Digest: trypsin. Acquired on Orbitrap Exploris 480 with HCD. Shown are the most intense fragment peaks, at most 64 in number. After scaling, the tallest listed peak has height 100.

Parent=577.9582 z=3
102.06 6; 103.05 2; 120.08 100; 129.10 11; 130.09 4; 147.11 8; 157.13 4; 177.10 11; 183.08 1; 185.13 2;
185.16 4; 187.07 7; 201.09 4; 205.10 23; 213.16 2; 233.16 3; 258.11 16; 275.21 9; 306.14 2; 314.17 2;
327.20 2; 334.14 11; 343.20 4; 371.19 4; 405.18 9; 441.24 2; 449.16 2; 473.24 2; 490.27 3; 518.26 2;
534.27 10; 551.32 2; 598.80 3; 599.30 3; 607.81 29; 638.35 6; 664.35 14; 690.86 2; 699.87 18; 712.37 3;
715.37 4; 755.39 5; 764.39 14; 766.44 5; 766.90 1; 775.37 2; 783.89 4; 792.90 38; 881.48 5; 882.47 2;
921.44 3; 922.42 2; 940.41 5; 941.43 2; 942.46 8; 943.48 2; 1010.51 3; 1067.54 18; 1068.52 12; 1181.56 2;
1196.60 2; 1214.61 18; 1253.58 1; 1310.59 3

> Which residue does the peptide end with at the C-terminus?
Lysine, symbol K.

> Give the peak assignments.
y_1 147.11
y_2 275.21
y_4 551.32
y_5 638.35
y_6 766.44
y_7 881.48
y_7²⁺ 441.24
y_8 1010.51
y_9 1067.54
y_9²⁺ 534.27
y_10 1214.61
y_10²⁺ 607.81
y_11²⁺ 664.35
y_12²⁺ 699.87
y_13²⁺ 764.39
y_14²⁺ 792.90
b_2 205.10
b_3 334.14
b_4 405.18
b_5 518.26
y_1-H2O 129.10
y_1-NH3 130.09
y_10-H2O 1196.60
y_10-H2O²⁺ 598.80
y_12-H2O²⁺ 690.86
y_13-H2O²⁺ 755.39
y_14-H2O²⁺ 783.89
a_2 177.10
a_3 306.14
a_5 490.27
int AI-CO 157.13
int EA-H2O 183.08
int AI 185.13
int GE 187.07
int EA 201.09
int GEA 258.11
int EAI 314.17
int GEAI 371.19
int FGED 449.16
immonium E 102.06
immonium F 120.08
y_10-H2O²⁺ M+1 599.30

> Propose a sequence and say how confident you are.
1. FGEAIFGEDKSFEKK - confident, 99%

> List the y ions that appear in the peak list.
y1, y2, y4, y5, y6, y7, y8, y9, y10, y11, y12, y13 and y14.

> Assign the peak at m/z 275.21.
m/z 275.21 is due to y_2, that is, the last 2 residues (KK), charge 1+.